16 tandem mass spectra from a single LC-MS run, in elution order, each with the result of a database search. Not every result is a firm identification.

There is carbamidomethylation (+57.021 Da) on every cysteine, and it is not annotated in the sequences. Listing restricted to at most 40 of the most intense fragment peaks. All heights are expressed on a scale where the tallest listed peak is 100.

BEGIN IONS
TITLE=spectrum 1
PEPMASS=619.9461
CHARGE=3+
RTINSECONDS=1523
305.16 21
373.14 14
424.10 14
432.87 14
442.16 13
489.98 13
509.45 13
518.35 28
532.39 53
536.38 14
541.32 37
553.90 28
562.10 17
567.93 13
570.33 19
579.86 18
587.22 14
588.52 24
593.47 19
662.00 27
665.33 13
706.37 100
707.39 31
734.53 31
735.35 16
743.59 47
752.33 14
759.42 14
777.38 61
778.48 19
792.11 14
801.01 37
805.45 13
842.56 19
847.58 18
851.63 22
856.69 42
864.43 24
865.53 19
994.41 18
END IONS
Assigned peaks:
305.16	y3
442.16	y4
706.37	y6
777.38	y7
864.43	y8
432.87	y8++
489.98	y9++
518.35	y10++
553.90	y11++
662.00	y13++
743.59	y14++
801.01	y15++
851.63	y16++
373.14	b3
536.38	b4
665.33	b5
752.33	b6
994.41	b9
541.32	b10++
856.69	b16++
759.42	y7-H2O
842.56	y16-H2O++
532.39	b10-H2O++
847.58	b16-H2O++
567.93	b11-H2O++ or y16+++
707.39	y6 iso1
778.48	y7 iso1
Matches:
- (+27.99)-KTDYESAGNSATYHGTK - 0.80
- KT(+27.99)DYESAGNSATYHGTK - 0.05

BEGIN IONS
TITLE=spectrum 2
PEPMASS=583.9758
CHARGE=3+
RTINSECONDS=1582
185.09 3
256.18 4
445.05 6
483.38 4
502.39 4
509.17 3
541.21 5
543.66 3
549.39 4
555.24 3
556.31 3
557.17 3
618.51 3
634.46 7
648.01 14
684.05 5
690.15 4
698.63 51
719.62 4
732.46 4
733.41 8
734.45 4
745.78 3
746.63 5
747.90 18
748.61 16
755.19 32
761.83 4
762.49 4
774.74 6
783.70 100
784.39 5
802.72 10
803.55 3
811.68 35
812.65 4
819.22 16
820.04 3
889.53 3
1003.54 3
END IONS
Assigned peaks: -
Matches: not identified

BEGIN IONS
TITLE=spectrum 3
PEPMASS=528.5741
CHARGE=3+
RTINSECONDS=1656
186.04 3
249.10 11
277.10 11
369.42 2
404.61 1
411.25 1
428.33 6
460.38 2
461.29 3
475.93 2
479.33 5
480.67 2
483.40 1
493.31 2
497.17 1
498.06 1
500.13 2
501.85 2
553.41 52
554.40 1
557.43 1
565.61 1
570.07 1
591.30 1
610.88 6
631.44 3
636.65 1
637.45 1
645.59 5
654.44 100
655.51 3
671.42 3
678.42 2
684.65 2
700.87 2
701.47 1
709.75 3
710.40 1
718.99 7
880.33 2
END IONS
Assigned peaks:
428.33	y4
671.42	y6
553.41	y10++
610.88	y11++
654.44	y12++
718.99	y13++
277.10	b2
479.33	b4
460.38	y8-H2O++
645.59	y12-H2O++
461.29	b4-H2O
249.10	a2
Matches:
- FESDPAT(+27.99)HNEPGVR - 0.85
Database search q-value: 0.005
Stretches of unproven order: P5-H8, N9-E10, P11-R14

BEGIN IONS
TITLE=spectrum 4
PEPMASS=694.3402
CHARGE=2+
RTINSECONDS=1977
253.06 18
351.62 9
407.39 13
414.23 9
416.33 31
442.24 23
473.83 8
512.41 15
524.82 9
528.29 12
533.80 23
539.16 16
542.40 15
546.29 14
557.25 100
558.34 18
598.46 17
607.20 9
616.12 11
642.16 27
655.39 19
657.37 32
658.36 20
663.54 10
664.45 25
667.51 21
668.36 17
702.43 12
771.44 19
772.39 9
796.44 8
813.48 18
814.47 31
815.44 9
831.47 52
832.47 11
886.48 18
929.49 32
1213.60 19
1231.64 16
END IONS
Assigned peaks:
558.34	y4
702.43	y6
831.47	y7
416.33	y7++
473.83	y8++
542.40	y9++
442.24	b3
557.25	b4
1213.60	b10
813.48	y7-H2O
814.47	y7-NH3
407.39	y7-H2O++
929.49	y8-NH3
539.16	b4-H2O
414.23	a3
815.44	y7-NH3 iso1
832.47	y7 iso1
Matches:
- (+27.99)-YLHDESGLNRR - 0.90
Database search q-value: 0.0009
Stretches of unproven order: Y1-L2, S6-G7, L8-R10

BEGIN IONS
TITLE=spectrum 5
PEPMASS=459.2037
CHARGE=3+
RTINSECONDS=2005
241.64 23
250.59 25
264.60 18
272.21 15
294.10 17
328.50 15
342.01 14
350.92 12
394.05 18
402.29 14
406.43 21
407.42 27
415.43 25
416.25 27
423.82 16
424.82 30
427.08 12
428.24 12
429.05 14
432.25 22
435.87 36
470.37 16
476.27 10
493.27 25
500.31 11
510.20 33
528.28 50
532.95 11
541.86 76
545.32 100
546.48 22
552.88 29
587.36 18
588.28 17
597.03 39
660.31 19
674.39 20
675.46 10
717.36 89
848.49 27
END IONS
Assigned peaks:
272.21	y2
545.32	y4
660.31	y5
717.36	y6
848.49	y7
424.82	y7++
493.27	y8++
541.86	y9++
294.10	b2
528.28	b4
264.60	b4++
552.88	b9++
510.20	b4-H2O
500.31	a4
546.48	y4 iso1
Matches:
- (+27.99)-HQPHMGDSWPR - 0.85
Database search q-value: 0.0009
Stretches of unproven order: H1-Q2, S8-W9, P10-R11

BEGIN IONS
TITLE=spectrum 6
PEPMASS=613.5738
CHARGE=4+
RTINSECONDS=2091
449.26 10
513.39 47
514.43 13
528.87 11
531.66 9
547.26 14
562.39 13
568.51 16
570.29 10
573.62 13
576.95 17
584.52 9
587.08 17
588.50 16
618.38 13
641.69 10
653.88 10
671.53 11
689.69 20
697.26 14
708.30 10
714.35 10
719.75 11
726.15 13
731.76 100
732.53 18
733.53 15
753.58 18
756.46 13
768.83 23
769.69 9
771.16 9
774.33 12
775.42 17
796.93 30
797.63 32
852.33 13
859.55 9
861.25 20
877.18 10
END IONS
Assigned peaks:
513.39	y4
653.88	y11++
753.58	y13++
796.93	y14++
861.25	y15++
547.26	b5
618.38	b6
859.55	b8
573.62	b11++
689.69	y12++ or b13-H2O++
514.43	y4 iso1
Matches:
- KAAM(+15.99)EALQSQALHATS(+27.99)QQPLRK - 0.50
- KAAM(+15.99)EALQSQALHAT(+27.99)SQQPLRK - 0.35

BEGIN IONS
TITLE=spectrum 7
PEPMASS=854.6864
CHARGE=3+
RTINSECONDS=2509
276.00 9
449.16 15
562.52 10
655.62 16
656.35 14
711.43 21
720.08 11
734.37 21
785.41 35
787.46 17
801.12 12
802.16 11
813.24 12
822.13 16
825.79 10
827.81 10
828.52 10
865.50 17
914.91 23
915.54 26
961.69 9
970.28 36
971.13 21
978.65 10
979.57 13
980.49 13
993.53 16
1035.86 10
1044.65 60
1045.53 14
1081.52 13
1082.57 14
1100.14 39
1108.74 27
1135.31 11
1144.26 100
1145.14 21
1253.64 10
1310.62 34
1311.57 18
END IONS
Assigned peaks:
449.16	y4
562.52	y5
865.50	y8
980.49	y9
1081.52	y10
1253.64	y12
1310.62	y13
720.08	y14++
785.41	y15++
914.91	y17++
1044.65	y19++
1108.74	y20++
1144.26	y21++
734.37	b6
993.53	b8
655.62	b11++ or y13++
1311.57	y13 iso1
Matches:
- M(+15.99)QAQMQMQMQGGDTDSS(+27.99)TLGHHV - 0.30
- M(+15.99)QAQMQMQMQGGDTDS(+27.99)STLGHHV - 0.30
- M(+15.99)QAQMQMQMQGGDTDSST(+27.99)LGHHV - 0.25

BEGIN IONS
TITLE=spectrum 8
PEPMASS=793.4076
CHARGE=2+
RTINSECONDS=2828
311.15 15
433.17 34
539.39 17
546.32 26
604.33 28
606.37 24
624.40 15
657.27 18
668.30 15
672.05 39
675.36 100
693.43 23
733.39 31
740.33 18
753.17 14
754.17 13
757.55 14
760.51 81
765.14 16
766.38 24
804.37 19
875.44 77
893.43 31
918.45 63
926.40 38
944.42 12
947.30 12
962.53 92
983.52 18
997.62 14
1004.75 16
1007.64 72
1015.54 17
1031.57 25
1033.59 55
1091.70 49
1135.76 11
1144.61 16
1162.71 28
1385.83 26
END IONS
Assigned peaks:
433.17	y3
546.32	y4
675.36	y5
875.44	y7
962.53	y8
1033.59	y9
1162.71	y10
311.15	b3
624.40	b6
657.27	y5-H2O
944.42	y8-H2O
1015.54	y9-H2O
1144.61	y10-H2O
606.37	b6-H2O
693.43	b7-H2O
893.43	b9-H2O
Matches:
- T(-18.01)VQIEASTVEIEER - 0.40
- TVQIE(-18.01)ASTVEIEER - 0.40

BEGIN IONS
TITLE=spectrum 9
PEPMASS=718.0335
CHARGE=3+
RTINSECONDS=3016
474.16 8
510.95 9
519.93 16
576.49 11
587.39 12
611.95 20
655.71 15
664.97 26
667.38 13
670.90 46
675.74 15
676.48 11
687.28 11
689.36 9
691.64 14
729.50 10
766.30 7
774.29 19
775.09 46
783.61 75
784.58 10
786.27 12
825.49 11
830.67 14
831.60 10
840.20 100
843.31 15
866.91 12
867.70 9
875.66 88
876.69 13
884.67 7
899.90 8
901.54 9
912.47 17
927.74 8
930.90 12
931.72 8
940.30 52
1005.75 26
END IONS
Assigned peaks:
729.50	y6
830.67	y7
901.54	y8
576.49	y10++
611.95	y11++
783.61	y14++
840.20	y15++
875.66	y16++
940.30	y17++
1005.75	y18++
670.90	y18+++
587.39	b6
Matches:
- AAMEALQSQALHATSQ(+0.98)QPLR - 0.50
- AAMEALQSQALHATSQQ(+0.98)PLR - 0.45

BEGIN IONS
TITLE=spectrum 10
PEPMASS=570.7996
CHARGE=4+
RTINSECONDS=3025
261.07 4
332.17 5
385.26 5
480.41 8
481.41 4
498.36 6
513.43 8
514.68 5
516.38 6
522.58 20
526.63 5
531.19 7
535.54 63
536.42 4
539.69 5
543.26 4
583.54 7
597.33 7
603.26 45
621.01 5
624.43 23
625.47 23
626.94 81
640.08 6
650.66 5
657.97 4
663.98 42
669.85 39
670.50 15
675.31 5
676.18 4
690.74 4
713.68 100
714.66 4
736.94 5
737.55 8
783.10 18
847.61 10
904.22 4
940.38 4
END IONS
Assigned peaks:
513.43	y4
583.54	y10++
640.08	y11++
675.31	y12++
783.10	y14++
522.58	y14+++
847.61	y15++
904.22	y16++
603.26	y16+++
669.85	y18+++
713.68	y19+++
737.55	y20+++
624.43	y5-NH3
626.94	b12++ or y17+++
Matches:
- AAMEALQ(+0.98)SQALHATSQQPLRK - 0.60
- AAMEALQSQ(+0.98)ALHATSQQPLRK - 0.30

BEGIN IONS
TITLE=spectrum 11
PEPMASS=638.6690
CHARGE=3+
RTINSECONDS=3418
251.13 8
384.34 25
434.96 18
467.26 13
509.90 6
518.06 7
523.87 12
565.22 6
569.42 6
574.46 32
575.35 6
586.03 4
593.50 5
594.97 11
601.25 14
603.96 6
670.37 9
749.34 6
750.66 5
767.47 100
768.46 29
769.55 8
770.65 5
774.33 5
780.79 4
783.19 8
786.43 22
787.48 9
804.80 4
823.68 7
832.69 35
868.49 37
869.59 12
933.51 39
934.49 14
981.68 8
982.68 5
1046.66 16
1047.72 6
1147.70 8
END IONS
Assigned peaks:
569.42	y5
670.37	y6
767.47	y7
384.34	y7++
868.49	y8
434.96	y8++
981.68	y9
783.19	y13++
832.69	y14++
601.25	y15+++
251.13	b2
786.43	b6
933.51	b7
467.26	b7++
1046.66	b8
523.87	b8++
1147.70	b9
574.46	b9++
749.34	y7-H2O
787.48	b6 iso1
869.59	y8 iso1
934.49	b7 iso1
982.68	y9 iso1
1047.72	b8 iso1
Matches:
- IHVCLYFITPTGHS(+27.99)LK - 0.75
- IHVCLYFITPT(+27.99)GHSLK - 0.10

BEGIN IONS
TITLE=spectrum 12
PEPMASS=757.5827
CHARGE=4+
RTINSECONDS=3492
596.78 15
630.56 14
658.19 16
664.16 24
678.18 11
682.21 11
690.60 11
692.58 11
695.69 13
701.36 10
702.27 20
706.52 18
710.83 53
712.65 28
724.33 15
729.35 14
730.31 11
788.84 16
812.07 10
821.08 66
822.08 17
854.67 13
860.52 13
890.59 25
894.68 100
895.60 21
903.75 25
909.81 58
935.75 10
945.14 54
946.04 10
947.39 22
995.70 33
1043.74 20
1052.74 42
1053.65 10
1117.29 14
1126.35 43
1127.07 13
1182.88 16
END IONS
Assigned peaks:
821.08	y13++
894.68	y14++
596.78	y14+++
945.14	y15++
630.56	y15+++
995.70	y16++
1052.74	y17++
702.27	y17+++
1126.35	y18++
1182.88	y19++
788.84	y19+++
909.81	y22+++
947.39	y23+++
664.16	b6 or y16+++
Matches:
- STLM(+15.99)NTLFNTTFET(+27.99)EEASHHEECVR - 0.40
- STLM(+15.99)NTLFNTTFETEEAS(+27.99)HHEECVR - 0.35

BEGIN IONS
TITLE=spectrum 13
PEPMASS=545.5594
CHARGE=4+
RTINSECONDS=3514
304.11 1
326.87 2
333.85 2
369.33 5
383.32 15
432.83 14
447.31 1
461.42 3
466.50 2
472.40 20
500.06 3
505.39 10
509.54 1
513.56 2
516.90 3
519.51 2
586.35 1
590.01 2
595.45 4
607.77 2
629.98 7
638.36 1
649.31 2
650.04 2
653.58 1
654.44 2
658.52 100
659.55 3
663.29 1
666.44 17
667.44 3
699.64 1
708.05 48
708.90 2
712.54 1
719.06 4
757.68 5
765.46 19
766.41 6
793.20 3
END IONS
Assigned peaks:
629.98	y11++
658.52	y12++
708.05	y13++
472.40	y13+++
757.68	y14++
793.20	y15++
595.45	b5
666.44	b6
765.46	b7
383.32	b7++
432.83	b8++
461.42	b9++
667.44	b6 iso1
766.41	b7 iso1
Matches:
- DRLPLAVVGSNT(+27.99)IIEVNGKR - 0.25
- DRLPLAVVGS(+27.99)NTIIEVNGKR - 0.10

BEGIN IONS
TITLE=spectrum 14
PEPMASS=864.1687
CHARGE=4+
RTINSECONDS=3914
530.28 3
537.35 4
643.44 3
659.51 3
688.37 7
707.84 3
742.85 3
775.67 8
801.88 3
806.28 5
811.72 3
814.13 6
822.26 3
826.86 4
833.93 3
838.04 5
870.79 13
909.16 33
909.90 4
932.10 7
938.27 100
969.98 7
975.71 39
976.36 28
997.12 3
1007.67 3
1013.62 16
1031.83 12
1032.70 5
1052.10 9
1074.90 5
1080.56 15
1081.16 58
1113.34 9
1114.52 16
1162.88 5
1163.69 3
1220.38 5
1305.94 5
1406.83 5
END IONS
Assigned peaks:
537.35	y9++
659.51	y11++
1031.83	y17++
1113.34	y18++
1162.88	y19++
1220.38	y20++
870.79	y22+++
909.16	y23+++
975.71	y25+++
1013.62	y26+++
1080.56	y28+++
1114.52	y29+++
530.28	b5
643.44	b6
938.27	b17++
Matches:
- ITSDLLSN(+0.98)GIDVYPQKEFDEDAEDRLVNEK - 0.35
- ITSDLLSNGIDVYPQKEFDEDAEDRLVN(+0.98)EK - 0.30
- ITSDLLSNGIDVYPQ(+0.98)KEFDEDAEDRLVNEK - 0.20

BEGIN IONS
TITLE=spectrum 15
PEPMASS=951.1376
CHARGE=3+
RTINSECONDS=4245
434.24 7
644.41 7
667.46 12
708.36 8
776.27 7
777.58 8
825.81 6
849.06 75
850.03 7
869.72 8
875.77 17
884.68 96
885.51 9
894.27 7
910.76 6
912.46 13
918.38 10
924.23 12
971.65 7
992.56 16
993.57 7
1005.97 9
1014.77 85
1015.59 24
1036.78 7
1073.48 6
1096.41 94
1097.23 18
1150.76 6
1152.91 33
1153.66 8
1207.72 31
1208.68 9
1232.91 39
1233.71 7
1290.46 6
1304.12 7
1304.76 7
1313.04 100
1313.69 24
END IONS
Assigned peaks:
667.46	y5
992.56	y8
849.06	y15++
884.68	y16++
1014.77	y18++
1096.41	y19++
1152.91	y20++
1232.91	y21++
1313.04	y22++
918.38	y23+++
971.65	b7
875.77	y22+++ or y16-H2O++
912.46	y23-H2O+++ or y23-NH3+++
1005.97	y18-H2O++ or y18-NH3++
993.57	y8 iso1
Matches:
- VQCCLYFIAPS(+27.99)GHGLKPLDIEFMK - 0.80

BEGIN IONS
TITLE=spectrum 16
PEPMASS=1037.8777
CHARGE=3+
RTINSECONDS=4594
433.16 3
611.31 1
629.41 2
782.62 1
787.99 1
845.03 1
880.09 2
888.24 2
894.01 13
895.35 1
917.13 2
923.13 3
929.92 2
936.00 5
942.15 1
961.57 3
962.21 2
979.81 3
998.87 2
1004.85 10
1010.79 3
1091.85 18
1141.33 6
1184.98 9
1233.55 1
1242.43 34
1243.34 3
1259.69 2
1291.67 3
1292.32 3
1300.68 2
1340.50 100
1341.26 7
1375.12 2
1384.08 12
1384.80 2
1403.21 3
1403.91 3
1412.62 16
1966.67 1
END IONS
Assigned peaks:
1259.69	y11
961.57	y17++
1091.85	y19++
1141.33	y20++
1184.98	y21++
1242.43	y22++
1291.67	y23++
1340.50	y24++
894.01	y24+++
1384.08	y25++
923.13	y25+++
1412.62	y26++
979.81	y27+++
433.16	b4
1403.21	y26-H2O++
936.00	y26-H2O+++
Matches:
- (+27.99)-M(+15.99)LGSPVDSVLFYAITTLHNLLLHQEGAK - 0.85
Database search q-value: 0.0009
Stretches of unproven order: L10-F11, Y12-L17, H18-K28

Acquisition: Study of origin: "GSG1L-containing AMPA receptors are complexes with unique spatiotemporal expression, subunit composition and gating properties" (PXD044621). Species: Rattus norvegicus. Sample details: material: brain membranes; extract: affinity purified protein complexes, in-gel tryptic digest. The digestion used trypsin. The mass spectrometer used for acquisition was LTQ Orbitrap Elite. Low-resolution MS/MS; allow 0.5 m/z on fragment masses.